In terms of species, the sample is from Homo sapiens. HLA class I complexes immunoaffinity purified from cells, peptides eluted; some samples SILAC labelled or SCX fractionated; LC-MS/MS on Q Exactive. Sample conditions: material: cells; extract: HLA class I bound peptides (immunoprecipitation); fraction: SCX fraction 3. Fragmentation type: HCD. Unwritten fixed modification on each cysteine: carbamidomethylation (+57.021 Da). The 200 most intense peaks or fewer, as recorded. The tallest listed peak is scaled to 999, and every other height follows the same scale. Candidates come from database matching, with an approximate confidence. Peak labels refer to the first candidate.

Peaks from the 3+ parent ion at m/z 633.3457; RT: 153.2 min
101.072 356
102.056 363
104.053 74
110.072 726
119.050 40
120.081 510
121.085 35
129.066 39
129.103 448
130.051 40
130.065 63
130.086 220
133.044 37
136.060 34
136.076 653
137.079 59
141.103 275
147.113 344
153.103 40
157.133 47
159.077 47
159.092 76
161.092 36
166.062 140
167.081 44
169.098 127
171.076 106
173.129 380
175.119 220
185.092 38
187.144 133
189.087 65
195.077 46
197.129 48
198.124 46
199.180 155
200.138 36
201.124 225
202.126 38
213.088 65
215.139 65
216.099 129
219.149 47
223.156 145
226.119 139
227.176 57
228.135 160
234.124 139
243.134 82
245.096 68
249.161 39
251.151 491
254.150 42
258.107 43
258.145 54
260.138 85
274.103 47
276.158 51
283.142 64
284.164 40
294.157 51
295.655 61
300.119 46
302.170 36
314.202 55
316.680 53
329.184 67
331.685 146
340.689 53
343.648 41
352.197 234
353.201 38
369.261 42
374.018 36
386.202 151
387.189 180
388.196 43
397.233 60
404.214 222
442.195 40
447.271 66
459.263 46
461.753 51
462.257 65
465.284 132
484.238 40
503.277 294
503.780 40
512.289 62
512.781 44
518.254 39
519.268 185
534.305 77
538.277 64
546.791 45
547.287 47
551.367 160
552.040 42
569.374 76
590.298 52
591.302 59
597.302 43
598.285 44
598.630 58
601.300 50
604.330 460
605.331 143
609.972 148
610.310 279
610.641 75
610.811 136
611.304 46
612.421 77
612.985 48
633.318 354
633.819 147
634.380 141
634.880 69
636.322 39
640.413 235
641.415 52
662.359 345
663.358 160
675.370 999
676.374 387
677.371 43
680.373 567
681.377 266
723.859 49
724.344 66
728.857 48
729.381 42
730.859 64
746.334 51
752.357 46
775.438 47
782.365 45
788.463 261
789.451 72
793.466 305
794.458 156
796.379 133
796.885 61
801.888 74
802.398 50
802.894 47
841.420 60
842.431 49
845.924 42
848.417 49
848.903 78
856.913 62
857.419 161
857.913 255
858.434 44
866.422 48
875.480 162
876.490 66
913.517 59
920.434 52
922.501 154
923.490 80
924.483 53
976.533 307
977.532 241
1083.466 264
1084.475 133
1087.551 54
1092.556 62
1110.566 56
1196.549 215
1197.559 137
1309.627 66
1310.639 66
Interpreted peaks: 101.072 [imm Q], 102.056 [imm E], 110.072 [imm H], 129.103 [y1-H2O], 130.086 [y1-NH3], 147.113 [y1], 161.092 [internal TS-CO], 171.076 [internal TS-H2O], 173.129 [internal LS-CO], 187.144 [internal TL-CO], 189.087 [internal TS], 197.129 [internal TL-H2O], 200.138 [internal VQ-CO], 201.124 [internal LS], 202.126 [internal LS iso1], 215.139 [internal TL], 216.099 [internal SQ], 223.156 [a2], 228.135 [internal VQ], 243.134 [internal IE], 251.151 [b2], 258.107 [internal QE], 258.145 [y2-H2O], 276.158 [y2], 294.157 [y5-NH3++], 302.170 [internal TLS], 329.184 [y6-H2O++], 331.685 [b6-H2O++], 340.689 [b6++], 352.197 [b3], 353.201 [b3 iso1], 386.202 [y3-H2O], 387.189 [y3-NH3], 388.196 [y3-NH3 iso1], 397.233 [b7++], 404.214 [y3], 447.271 [b4-H2O], 461.753 [b8++], 465.284 [b4], 503.277 [y4], 534.305 [b5-H2O], 546.791 [b10-H2O++], 547.287 [b10-NH3++], 604.330 [y5], 605.331 [y5 iso1], 662.359 [b6-H2O], 663.358 [b6-H2O iso1], 675.370 [y6], 676.374 [y6 iso1], 680.373 [b6], 681.377 [b6 iso1], 775.438 [b7-H2O], 788.463 [y7], 793.466 [b7], 875.480 [y8], 876.490 [y8 iso1], 922.501 [b8], 976.533 [y9], 977.532 [y9 iso1], 1087.551 [y10-H2O], 1092.556 [b10-H2O], 1110.566 [b10]
Potential peptides:
- LHTLSQIETSIATVQEK: 99%
Elemental formula: C82H140N22O29
Calculated mass: 1897.0157 Da
Share of listed intensity explained: 54%
Backbone bonds with an ion: 14 of 16
Order taken from the database: L1-H2, S5-Q6